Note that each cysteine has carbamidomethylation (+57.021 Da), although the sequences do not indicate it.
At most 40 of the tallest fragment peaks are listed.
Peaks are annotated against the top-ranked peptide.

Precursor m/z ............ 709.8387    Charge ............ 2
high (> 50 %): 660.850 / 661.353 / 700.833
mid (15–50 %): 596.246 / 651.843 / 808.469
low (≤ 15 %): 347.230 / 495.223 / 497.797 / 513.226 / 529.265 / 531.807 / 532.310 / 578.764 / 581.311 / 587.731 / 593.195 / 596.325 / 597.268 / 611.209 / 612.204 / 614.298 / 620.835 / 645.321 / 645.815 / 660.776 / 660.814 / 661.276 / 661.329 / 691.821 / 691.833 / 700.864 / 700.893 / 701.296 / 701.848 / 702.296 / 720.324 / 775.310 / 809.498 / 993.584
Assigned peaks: 347.230: y3 +TVK | 808.469: y8 | 993.584: y10 +GK | 645.321: y12^2+ +ES[+79.9663] | 611.209: b5 | 531.807: y11-H3PO4^2+ | 596.325: y12-H3PO4^2+ | 513.226: b5-H3PO4 | 593.195: b5-H2O | 660.850: parent-H3PO4^2+ | 700.833: parent-H2O^2+ | 532.310: y11-H3PO4^2+ isotope | 661.353: parent-H3PO4^2+ isotope
Match: EES[+79.9663]GKPGAHVTVK
Confidence: strong, 90%
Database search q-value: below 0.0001
Protein's organism: Homo sapiens
Precursor neutral mass: 1417.663 Da
Order taken from the database: E2-S3, G4-K5, P6-V10, T11-K13

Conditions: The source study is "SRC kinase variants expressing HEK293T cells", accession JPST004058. Sample species: Homo sapiens. Experimental condition: strain: HEK293T; material: cell lysate; extract: TiO2 phosphopeptide enrichment. Digestion enzyme: trypsin.